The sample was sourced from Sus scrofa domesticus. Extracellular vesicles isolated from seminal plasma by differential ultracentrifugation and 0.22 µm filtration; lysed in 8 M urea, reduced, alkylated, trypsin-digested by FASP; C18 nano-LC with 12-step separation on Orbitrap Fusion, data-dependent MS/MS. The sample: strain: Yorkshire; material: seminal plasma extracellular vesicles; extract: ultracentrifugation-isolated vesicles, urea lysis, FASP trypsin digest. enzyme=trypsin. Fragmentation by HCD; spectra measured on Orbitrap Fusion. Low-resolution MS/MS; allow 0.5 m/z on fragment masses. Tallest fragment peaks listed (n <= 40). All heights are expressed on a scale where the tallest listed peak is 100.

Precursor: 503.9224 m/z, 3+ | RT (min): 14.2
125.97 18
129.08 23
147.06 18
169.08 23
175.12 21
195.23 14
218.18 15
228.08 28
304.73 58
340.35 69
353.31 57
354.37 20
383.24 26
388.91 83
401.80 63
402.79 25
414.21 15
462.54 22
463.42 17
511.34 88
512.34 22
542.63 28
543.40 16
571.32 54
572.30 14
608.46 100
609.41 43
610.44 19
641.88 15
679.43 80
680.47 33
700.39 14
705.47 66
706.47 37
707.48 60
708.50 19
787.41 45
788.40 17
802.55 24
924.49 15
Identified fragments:
y1 +R	175.12
y5	571.32
y6 +E	700.39
y7 +S	787.41
y8 +H	924.49
y8++	462.54
y9++ +C(cam)	542.63
y11++ +VV	641.88
b2 +VQ	228.08
b6-H2O++	353.31
y5 isotope	572.30
y7 isotope	788.40
Proposed peptides:
#1 VQVVC(cam)HSEPVAER, very strong
PTMs: carbamidomethylation on C5
Molecular formula: C63H104N20O21S
Precursor error: +3.2 ppm
Explained intensity: 23%
Backbone bonds with an ion: 7 of 12
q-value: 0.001
Observed mass: 1508.745 Da
Order taken from the database: V1-Q2, P9-E12